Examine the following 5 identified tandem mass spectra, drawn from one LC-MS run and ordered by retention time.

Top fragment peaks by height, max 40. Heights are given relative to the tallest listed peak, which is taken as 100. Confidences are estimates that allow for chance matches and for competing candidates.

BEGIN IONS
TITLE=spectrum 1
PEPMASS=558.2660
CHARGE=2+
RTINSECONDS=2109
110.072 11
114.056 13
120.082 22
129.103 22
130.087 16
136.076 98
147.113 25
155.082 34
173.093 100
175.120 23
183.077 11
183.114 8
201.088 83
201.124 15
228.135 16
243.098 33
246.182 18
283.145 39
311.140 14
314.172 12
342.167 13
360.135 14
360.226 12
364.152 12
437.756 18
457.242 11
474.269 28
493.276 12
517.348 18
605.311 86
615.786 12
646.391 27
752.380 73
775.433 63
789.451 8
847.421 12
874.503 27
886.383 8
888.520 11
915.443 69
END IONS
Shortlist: {"AEYFMNNVK": "confident, 99%"}
PTMs: none; Bonds covered: 7 of 8; Protein match: Kelch-like protein 10 (KLHL10, Q6JEL2); Precursor neutral mass: 1114.517 Da
Assigned peaks:
147.113 y1
246.182 y2
360.226 y3
474.269 y4
605.311 y5
752.380 y6
915.443 y7
201.088 b2
364.152 b3
129.103 y1-H2O
130.087 y1-NH3
457.242 y4-NH3
183.077 b2-H2O
173.093 a2
283.145 internal YF-CO
311.140 internal YF
360.135 internal MNN
120.082 Imm-F
136.076 Imm-Y

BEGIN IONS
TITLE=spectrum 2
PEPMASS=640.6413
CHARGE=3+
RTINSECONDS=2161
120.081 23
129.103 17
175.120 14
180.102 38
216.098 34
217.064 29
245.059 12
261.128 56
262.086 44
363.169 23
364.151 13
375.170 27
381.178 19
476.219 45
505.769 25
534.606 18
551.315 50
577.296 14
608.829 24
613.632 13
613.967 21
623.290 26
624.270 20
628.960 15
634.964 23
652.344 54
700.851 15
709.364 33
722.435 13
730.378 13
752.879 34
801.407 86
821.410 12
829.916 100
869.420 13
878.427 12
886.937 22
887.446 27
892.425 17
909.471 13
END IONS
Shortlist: {"M(ox)NGPSNSDFTNPLTRPR": "confident, 99%"}
PTMs: oxidation on M1; Bonds covered: 9 of 16; Protein match: Kelch-like protein 10 (KLHL10, Q6JEL2); Precursor neutral mass: 1918.902 Da
Assigned peaks:
175.120 y1
551.315 y9²⁺
608.829 y10²⁺
652.344 y11²⁺
709.364 y12²⁺
752.879 y13²⁺
801.407 y14²⁺
534.606 y14³⁺
829.916 y15²⁺
886.937 y16²⁺
262.086 b2
722.435 y6-NH3
700.851 y12-NH3²⁺
821.410 y15-NH3²⁺
878.427 y16-NH3²⁺
245.059 b2-NH3
634.964 precursor-NH3³⁺
216.098 internal TN
363.169 internal FTN
364.151 internal DFT
120.081 Imm-F
887.446 y16²⁺ 13C

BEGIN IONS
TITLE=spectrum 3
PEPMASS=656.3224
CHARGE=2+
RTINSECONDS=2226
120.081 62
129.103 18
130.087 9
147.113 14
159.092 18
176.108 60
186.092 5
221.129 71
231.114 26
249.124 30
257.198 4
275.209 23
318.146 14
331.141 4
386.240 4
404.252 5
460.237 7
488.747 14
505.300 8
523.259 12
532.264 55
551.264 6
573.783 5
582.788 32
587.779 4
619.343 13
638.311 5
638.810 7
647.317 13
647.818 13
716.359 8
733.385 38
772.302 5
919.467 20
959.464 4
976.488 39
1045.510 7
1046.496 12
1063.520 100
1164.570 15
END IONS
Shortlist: {"FTSGWNNTEKK": "confident, 99%"}
PTMs: none; Bonds covered: 10 of 10; Protein match: Kelch-like protein 10 (KLHL10, Q6JEL2); Precursor neutral mass: 1310.630 Da
Assigned peaks:
147.113 y1
275.209 y2
404.252 y3
505.300 y4
619.343 y5
733.385 y6
919.467 y7
460.237 y7²⁺
976.488 y8
488.747 y8²⁺
1063.520 y9
532.264 y9²⁺
1164.570 y10
582.788 y10²⁺
249.124 b2
129.103 y1-H2O
130.087 y1-NH3
257.198 y2-H2O
386.240 y3-H2O
716.359 y6-NH3
959.464 y8-NH3
1045.510 y9-H2O
1046.496 y9-NH3
523.259 y9-H2O²⁺
573.783 y10-H2O²⁺
231.114 b2-H2O
318.146 b3-H2O
221.129 a2
647.317 precursor-H2O²⁺
331.141 internal SGW
120.081 Imm-F
159.092 Imm-W
647.818 precursor-H2O²⁺ 13C

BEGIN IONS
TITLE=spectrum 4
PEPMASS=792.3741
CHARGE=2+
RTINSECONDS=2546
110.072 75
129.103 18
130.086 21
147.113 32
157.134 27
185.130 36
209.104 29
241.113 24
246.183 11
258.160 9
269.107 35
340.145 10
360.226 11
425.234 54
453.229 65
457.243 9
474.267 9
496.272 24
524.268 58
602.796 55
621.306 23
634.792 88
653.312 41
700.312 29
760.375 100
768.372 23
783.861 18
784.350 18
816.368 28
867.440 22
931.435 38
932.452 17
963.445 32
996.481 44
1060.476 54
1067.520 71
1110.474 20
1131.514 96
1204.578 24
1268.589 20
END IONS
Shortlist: {"ALMHAEYFM(ox)NNVK": "confident, 99%"}
PTMs: oxidation on M9; Bonds covered: 11 of 12; Protein match: Kelch-like protein 10 (KLHL10, Q6JEL2); Precursor neutral mass: 1582.734 Da
Assigned peaks:
147.113 y1
246.183 y2
360.226 y3
474.267 y4
621.306 y5
768.372 y6
931.435 y7
1060.476 y8
1131.514 y9
1268.589 y10
634.792 y10²⁺
700.312 y11²⁺
185.130 b2
453.229 b4
524.268 b5
653.312 b6
816.368 b7
963.445 b8
1110.474 b9
129.103 y1-H2O
130.086 y1-NH3
457.243 y4-NH3
867.440 y7-CH4SO
996.481 y8-CH4SO
1067.520 y9-CH4SO
1204.578 y10-CH4SO
602.796 y10-CH4SO²⁺
157.134 a2
425.234 a4
496.272 a5
760.375 precursor-CH4SO²⁺
783.861 precursor-NH3²⁺
209.104 internal HA
241.113 internal MH-CO
269.107 internal MH
340.145 internal MHA
110.072 Imm-H

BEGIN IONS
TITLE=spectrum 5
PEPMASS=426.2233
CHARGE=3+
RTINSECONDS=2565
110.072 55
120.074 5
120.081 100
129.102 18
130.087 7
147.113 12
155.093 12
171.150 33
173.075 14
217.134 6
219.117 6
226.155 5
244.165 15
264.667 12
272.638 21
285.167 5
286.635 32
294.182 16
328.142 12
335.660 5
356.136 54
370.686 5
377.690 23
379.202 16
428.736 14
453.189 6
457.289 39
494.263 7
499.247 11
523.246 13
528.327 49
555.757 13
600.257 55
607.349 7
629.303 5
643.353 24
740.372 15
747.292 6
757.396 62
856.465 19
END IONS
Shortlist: {"(carb)-FMVVNDAGRPK": "confident, 99%"}
PTMs: carbamylation on the N-terminus; Bonds covered: 7 of 10; Protein match: Heat shock cognate 71 kDa protein (HSPA8, P11142); Precursor neutral mass: 1275.648 Da
Assigned peaks:
147.113 y1
244.165 y2
457.289 y4
528.327 y5
264.667 y5²⁺
643.353 y6
757.396 y7
379.202 y7²⁺
856.465 y8
428.736 y8²⁺
129.102 y1-H2O
130.087 y1-NH3
226.155 y2-H2O
740.372 y7-NH3
370.686 y7-NH3²⁺
285.167 internal AGR
120.081 Imm-F

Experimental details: Sample from Homo sapiens. Fragmentation: HCD.